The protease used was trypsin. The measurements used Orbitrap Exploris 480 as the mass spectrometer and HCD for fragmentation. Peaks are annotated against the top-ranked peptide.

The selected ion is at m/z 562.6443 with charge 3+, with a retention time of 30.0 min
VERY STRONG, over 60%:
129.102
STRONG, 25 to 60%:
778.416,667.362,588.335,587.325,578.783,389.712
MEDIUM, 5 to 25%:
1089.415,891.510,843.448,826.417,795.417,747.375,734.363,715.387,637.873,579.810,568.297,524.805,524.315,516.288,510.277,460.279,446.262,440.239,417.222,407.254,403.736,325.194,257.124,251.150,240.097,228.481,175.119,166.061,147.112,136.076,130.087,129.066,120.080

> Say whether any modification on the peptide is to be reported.
Negative.

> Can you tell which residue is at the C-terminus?
R = arginine.

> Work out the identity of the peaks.
175.119: y_1, 440.239: y_3, 568.297: y_4, 667.362: y_5, 795.417: y_6, 407.254: b_3, 325.194: b_5 2+, 778.416: b_6, 389.712: b_6 2+, 891.510: b_7, 446.262: b_7 2+, 510.277: b_8 2+

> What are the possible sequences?
1. RIHLEEIQVQHQR, very strong
Likely co-fragmented peptide: KRPAPQQIQQVQQQAVQNR, 4+, precursor 562.06. Ions: 417.222: y_3, 516.288: y_4, 587.325: y_5, 715.387: y_6, 843.448: y_7